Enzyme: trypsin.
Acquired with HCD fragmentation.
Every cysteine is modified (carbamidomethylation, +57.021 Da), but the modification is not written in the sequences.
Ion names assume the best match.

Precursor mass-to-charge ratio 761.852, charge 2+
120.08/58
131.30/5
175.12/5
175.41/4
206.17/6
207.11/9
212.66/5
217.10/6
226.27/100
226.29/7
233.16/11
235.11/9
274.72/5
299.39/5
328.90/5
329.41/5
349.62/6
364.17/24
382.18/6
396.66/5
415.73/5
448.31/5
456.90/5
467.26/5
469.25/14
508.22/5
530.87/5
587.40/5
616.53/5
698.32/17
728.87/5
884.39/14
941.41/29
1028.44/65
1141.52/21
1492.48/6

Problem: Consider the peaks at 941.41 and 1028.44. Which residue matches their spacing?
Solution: Gap of 87.03 observed, consistent with residue mass 87.03 for serine (S).

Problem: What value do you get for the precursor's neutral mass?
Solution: A neutral mass of 1521.689 Da follows from (m/z − 1.00728) × 2.

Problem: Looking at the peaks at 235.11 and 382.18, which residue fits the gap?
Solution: The interval measures 147.07 and matches phenylalanine (F), residue mass 147.07.

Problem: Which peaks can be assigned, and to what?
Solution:
175.12: y1+
469.25: y3+
698.32: y6+
884.39: y8+
941.41: y9+
1028.44: y10+
1141.52: y11+
235.11: b2+
382.18: b3+
217.10: b2-H2O+
364.17: b3-H2O+
207.11: a2+
120.08: F immonium

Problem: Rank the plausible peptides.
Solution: FSFLSGGEGGDFFR
Confidence: very strong

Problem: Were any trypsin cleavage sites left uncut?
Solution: No missed cleavages.